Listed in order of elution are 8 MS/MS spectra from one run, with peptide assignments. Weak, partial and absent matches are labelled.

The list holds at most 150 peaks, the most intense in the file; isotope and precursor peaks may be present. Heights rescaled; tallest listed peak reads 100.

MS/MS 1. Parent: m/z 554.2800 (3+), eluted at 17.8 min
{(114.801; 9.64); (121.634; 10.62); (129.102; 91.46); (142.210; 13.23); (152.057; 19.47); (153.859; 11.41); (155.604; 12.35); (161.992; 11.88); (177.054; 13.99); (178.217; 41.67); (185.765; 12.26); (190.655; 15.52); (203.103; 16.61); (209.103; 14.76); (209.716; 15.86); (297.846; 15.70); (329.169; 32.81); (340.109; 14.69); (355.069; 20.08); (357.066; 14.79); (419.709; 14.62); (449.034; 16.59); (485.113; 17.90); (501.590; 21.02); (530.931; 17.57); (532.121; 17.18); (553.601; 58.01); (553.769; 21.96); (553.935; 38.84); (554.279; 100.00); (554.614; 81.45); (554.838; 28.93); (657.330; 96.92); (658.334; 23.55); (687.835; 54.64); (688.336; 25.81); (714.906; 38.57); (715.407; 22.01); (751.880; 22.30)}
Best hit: unassigned

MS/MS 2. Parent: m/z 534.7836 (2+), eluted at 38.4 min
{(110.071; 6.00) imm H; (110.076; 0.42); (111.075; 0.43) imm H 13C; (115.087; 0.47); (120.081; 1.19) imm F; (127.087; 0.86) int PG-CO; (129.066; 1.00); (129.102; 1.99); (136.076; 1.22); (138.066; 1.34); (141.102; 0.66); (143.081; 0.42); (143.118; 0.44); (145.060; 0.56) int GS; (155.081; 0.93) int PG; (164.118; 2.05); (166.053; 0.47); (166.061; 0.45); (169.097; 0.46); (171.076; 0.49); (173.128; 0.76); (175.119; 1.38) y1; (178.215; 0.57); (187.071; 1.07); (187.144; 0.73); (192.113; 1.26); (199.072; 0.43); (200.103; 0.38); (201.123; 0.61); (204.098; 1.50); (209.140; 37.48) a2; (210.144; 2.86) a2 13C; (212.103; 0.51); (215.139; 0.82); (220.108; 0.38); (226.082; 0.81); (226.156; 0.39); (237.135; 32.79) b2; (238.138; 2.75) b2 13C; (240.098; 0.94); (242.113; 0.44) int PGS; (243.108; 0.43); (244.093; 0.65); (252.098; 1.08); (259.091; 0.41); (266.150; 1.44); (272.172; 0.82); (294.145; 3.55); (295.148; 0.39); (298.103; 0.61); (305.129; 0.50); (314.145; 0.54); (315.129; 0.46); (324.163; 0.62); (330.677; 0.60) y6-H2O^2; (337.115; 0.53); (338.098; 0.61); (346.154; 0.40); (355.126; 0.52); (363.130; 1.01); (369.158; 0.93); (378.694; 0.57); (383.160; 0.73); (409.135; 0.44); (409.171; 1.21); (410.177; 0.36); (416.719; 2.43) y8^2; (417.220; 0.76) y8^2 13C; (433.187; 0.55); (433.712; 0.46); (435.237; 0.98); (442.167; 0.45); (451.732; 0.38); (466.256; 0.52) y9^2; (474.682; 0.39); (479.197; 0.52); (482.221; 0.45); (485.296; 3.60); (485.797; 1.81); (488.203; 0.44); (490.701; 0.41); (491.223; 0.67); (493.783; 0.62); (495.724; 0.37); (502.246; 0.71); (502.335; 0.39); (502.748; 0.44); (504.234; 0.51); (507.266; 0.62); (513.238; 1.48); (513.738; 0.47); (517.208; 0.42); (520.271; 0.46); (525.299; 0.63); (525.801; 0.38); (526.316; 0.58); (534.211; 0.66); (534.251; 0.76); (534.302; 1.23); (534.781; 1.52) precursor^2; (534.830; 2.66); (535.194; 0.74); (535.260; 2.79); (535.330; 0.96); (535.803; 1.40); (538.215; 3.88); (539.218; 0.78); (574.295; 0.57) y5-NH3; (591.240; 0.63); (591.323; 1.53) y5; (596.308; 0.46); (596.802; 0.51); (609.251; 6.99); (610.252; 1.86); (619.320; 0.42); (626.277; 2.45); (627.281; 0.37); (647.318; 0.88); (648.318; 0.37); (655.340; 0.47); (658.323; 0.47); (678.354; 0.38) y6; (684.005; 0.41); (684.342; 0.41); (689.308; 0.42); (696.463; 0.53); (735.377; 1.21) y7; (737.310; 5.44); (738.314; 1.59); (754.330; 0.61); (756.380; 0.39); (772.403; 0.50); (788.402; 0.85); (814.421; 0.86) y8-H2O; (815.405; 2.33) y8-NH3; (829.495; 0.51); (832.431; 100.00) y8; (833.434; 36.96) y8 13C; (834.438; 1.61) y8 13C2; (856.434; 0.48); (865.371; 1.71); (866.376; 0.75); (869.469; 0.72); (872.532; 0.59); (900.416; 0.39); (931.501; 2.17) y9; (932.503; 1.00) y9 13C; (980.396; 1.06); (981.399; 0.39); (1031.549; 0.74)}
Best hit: HVPGSPFTAR [probable, 95%]
Molecular formula: C48H73N15O13; Bonds covered: 6 of 9; Protein: Filamin-A (FLNA, P21333); Order taken from the database: P6-A9

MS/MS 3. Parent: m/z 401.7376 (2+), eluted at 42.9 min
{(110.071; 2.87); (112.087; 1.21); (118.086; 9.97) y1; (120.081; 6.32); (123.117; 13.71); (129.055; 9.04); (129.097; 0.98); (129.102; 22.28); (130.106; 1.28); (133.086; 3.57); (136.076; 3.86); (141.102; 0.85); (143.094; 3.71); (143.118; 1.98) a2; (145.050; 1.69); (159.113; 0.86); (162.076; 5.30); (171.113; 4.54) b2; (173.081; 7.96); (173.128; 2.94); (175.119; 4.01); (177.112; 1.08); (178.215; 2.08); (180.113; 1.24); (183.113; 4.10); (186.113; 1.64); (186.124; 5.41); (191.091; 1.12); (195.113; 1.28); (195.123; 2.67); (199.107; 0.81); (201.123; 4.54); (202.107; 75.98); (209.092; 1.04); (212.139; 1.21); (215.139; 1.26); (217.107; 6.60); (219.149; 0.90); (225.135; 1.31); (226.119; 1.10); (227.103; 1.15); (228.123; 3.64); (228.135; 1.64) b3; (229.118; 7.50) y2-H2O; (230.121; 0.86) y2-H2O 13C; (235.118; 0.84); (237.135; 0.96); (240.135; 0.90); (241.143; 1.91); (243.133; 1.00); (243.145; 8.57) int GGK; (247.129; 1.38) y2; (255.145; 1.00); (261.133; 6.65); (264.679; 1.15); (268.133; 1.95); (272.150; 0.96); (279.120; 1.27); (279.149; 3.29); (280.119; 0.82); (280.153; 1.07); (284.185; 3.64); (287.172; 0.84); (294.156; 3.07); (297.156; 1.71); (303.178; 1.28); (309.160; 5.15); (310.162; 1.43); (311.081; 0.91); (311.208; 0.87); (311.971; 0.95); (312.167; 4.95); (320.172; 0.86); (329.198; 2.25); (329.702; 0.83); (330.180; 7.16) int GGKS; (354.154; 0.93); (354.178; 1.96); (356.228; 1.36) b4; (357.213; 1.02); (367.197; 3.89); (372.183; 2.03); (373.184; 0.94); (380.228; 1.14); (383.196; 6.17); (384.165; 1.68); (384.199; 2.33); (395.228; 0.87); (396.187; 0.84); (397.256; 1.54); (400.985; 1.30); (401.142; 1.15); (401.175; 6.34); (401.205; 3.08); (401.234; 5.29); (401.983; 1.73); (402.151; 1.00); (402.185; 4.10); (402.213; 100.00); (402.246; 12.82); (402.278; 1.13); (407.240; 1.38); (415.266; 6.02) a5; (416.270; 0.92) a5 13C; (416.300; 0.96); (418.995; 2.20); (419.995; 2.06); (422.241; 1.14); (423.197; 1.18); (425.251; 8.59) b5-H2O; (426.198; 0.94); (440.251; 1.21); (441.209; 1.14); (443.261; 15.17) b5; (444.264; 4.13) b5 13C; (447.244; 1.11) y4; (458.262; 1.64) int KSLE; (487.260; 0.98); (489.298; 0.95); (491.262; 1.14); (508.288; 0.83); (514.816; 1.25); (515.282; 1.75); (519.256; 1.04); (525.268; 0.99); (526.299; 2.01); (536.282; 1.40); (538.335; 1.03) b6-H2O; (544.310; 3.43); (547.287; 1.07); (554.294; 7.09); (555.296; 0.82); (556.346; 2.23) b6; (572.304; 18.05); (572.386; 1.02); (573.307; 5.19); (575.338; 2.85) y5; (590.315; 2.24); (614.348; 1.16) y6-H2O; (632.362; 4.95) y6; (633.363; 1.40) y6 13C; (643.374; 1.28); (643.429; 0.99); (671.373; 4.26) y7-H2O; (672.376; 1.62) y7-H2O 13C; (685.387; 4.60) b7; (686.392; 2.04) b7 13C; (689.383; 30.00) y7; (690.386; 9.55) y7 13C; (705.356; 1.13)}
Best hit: IGGKSLEV [secure, 98%]
Molecular formula: C35H63N9O12; Bonds covered: 7 of 7; Protein: Transmembrane protein 263 (TMEM263, Q8WUH6); Order taken from the database: none

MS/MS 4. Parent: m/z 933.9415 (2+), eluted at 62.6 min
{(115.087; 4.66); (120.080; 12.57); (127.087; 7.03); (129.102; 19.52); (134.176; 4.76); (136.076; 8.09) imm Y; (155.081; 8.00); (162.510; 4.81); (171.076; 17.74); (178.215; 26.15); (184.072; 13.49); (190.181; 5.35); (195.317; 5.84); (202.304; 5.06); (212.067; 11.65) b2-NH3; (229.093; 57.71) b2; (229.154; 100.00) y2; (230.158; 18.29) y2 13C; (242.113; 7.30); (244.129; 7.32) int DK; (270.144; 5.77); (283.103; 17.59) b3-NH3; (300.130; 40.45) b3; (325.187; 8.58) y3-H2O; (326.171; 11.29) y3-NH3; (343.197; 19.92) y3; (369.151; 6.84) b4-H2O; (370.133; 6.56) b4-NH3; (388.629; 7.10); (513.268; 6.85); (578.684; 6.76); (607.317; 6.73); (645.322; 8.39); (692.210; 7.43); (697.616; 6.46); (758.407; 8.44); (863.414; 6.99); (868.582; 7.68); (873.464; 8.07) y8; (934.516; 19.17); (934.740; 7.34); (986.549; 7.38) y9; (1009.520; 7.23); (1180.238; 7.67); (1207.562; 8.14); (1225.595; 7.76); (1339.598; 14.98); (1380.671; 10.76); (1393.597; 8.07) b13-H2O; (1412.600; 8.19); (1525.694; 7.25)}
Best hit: NNASTDYDLSDKSINPL [probable, 90%]
Molecular formula: C78H123N21O32; Bonds covered: 6 of 16; Protein: Large ribosomal subunit protein uL3 (RPL3, P39023); Order taken from the database: S4-D8, S10-I14, P16-L17

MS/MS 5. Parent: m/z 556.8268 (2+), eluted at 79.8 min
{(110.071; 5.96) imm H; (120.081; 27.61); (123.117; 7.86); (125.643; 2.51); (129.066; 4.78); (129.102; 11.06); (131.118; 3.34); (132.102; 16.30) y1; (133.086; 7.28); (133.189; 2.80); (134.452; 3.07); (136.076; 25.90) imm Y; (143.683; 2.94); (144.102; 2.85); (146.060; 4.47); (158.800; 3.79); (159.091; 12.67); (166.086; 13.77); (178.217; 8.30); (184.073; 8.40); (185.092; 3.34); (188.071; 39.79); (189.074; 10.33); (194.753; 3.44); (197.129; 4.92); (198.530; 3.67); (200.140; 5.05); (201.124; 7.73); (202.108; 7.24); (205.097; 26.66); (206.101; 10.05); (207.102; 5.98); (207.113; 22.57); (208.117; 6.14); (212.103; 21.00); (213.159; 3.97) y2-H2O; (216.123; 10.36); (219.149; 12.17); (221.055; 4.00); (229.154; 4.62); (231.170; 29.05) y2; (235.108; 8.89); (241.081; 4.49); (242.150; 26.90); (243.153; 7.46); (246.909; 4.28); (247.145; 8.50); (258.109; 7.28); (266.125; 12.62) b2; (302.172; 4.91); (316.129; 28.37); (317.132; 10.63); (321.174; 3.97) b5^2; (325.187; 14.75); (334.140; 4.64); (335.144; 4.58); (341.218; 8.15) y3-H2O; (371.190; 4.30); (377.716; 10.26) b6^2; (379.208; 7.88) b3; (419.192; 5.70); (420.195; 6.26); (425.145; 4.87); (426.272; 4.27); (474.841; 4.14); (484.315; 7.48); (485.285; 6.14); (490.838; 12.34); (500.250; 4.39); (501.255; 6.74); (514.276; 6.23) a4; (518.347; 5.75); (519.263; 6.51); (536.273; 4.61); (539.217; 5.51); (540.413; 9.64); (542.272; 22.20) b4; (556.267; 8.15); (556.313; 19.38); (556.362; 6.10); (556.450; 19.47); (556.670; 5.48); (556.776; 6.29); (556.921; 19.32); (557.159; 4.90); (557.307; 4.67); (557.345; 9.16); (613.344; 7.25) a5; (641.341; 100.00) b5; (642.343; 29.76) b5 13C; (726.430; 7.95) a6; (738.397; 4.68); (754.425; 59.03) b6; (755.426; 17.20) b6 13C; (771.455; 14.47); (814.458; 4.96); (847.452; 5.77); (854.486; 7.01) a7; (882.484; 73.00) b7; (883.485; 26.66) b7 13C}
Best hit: HQLYVLQVL [secure, 98%]
Molecular formula: C53H85N13O13; Bonds covered: 7 of 8; Order taken from the database: H1-Q2

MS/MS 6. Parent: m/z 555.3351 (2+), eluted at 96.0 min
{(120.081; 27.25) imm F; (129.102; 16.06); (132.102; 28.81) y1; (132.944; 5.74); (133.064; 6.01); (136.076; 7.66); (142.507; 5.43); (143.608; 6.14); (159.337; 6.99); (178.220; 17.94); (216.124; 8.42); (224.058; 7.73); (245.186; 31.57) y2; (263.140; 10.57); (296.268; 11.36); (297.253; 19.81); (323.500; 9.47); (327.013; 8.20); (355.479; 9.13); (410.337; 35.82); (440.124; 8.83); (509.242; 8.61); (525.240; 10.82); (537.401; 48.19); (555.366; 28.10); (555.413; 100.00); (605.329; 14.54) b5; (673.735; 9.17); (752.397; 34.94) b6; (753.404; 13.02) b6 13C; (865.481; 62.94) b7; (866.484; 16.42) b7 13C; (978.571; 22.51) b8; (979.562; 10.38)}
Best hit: KVTEFFLLI [probable, 85%]
Molecular formula: C56H88N10O13; Bonds covered: 4 of 8; Protein: Probable helicase senataxin (SETX, Q7Z333); Order taken from the database: K1-F5

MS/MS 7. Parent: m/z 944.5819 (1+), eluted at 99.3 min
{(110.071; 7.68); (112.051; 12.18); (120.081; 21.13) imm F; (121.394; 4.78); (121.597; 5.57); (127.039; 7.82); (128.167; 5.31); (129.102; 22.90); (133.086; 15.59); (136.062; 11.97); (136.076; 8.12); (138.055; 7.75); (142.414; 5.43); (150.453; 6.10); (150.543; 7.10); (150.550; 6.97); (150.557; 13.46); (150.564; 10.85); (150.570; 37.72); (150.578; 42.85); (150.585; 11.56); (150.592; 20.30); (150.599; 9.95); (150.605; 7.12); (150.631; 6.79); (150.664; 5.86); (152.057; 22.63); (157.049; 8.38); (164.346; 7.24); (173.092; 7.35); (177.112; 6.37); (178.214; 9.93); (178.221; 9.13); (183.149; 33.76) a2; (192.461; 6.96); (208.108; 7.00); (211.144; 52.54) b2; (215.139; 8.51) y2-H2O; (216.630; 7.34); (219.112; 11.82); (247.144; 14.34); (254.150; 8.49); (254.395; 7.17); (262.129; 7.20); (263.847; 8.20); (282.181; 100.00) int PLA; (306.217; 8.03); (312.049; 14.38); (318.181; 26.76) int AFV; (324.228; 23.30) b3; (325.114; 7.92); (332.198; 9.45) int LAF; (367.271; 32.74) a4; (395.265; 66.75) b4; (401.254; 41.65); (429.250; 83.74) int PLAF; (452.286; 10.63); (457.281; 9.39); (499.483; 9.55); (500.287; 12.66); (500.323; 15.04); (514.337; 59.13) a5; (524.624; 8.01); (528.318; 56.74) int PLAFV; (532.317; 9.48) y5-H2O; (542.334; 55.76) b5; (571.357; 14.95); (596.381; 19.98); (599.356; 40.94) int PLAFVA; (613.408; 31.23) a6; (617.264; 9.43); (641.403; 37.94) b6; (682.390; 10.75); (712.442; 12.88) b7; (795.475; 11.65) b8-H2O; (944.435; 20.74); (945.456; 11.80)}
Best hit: LPLAFVATL [probable, 90%]
Molecular formula: C47H77N9O11; Bonds covered: 6 of 8; Protein: Delta(14)-sterol reductase TM7SF2 (TM7SF2, O76062); Order taken from the database: L1-P2, T8-L9

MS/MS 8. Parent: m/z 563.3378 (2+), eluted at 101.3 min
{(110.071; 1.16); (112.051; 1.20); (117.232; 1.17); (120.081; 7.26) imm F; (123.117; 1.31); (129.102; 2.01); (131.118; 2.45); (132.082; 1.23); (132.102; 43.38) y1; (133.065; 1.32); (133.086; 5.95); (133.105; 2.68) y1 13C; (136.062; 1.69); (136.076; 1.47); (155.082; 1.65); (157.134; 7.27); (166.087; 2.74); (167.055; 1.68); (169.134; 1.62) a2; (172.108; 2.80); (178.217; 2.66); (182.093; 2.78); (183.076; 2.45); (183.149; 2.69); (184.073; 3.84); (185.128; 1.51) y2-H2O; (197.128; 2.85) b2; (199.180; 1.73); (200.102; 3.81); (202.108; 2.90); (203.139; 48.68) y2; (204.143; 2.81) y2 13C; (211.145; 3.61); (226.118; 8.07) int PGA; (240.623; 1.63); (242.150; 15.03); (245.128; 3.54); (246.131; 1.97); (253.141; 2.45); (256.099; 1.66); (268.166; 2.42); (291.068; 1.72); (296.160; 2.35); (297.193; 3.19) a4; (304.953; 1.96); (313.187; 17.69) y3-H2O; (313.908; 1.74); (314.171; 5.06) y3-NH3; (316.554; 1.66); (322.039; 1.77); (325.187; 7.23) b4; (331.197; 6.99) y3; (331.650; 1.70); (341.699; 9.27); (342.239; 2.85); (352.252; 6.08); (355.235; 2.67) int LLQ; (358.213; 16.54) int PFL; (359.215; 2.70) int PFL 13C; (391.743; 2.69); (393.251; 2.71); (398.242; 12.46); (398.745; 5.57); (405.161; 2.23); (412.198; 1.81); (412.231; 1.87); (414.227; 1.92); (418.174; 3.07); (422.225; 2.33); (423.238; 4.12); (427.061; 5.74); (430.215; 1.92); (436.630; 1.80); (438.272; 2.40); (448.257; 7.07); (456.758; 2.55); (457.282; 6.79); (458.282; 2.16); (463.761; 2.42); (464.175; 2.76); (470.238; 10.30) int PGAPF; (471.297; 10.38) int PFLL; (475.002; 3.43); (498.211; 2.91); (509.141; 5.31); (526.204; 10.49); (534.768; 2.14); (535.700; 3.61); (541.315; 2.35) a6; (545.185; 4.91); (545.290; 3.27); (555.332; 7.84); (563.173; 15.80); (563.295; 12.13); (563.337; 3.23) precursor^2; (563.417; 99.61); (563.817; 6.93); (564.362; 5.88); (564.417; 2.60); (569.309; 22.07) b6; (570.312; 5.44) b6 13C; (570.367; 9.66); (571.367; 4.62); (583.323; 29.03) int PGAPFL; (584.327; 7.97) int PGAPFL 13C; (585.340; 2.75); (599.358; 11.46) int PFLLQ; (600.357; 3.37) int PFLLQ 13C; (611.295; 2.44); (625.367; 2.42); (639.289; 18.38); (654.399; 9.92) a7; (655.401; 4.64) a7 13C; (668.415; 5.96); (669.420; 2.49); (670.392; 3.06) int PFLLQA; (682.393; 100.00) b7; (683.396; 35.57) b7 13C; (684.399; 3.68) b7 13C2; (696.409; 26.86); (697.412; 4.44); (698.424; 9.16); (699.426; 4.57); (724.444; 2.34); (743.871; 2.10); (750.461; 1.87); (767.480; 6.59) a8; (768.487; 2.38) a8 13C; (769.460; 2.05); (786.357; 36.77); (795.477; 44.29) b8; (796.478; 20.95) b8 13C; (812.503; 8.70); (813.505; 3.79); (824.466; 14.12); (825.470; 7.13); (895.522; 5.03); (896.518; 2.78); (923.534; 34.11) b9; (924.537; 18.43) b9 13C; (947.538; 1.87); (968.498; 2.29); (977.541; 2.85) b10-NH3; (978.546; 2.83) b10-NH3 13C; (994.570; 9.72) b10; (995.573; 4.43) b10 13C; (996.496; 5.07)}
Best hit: VPGAPFLLQAL [probable, 95%]
Molecular formula: C55H88N12O13; Bonds covered: 7 of 10; Order taken from the database: V1-P2, G3-A4, P5-F6

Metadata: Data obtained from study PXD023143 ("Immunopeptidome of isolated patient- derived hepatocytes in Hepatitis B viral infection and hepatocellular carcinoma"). Sample species: Homo sapiens. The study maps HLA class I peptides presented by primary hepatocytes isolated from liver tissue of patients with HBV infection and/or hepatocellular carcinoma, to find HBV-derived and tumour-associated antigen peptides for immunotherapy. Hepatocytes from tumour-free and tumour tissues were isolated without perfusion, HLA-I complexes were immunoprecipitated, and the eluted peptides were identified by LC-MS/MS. Experimental condition: extract: HLA-I bound peptides (immunoprecipitation). Which protease was used? None; the peptides were measured undigested. Note that the data were acquired on Orbitrap Fusion Lumos with HCD fragmentation.